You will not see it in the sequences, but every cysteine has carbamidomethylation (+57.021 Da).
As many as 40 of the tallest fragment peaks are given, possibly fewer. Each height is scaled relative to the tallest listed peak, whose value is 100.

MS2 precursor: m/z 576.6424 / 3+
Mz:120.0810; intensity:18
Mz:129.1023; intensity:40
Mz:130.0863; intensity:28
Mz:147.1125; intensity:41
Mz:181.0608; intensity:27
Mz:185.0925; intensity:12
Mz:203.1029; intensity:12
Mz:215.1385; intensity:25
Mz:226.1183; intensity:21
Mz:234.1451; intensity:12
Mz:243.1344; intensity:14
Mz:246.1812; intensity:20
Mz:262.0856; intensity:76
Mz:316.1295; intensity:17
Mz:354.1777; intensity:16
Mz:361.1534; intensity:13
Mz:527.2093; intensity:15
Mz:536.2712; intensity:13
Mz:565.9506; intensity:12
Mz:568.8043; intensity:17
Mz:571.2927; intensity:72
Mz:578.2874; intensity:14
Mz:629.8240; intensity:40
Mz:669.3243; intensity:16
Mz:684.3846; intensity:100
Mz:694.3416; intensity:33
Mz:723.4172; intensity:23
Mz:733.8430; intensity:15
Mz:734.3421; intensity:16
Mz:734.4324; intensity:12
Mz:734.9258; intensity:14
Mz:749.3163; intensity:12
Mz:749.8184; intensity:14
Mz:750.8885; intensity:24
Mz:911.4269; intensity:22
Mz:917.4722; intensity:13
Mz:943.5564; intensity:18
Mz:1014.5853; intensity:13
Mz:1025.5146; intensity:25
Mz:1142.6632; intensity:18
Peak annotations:
147.1125 → y(1)
943.5564 → y(8)
1014.5853 → y(9)
684.3846 → y(12)^2
262.0856 → b(2)
361.1534 → b(3)
129.1023 → y(1)-18
130.0863 → y(1)-17
354.1777 → int(PQQ)
Call: NM[Oxidation]VPQQALVIREGEK
Estimated confidence: fairly high
Calculated mass: 1726.9036 Da
Share of listed intensity explained: 36%
Cleavages seen: 5 of 14
Observed mass: 1726.905 Da
Order not shown by the fragments: N1-M2, P4-Q6, L8-E14

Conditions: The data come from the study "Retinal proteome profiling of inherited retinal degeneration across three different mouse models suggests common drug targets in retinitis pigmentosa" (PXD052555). Taxon: Mus musculus. Frozen retinas ground in liquid nitrogen, lysed in SDC buffer, reduced with TCEP, alkylated with chloroacetamide, digested with Lys-C and trypsin, desalted on C18; label-free DDA LC-MS/MS on Q Exactive, MaxQuant/MaxLFQ quantification. Conditions of this sample: material: retina; genotype: Pde6b rd10 homozygous; health: retinitis pigmentosa model; time: postnatal day 38; setting: dark rearing to postnatal day 28, then cyclic light rearing for 9 days; sex: male. For digestion, trypsin was used. MS/MS on Q Exactive, fragmentation by HCD.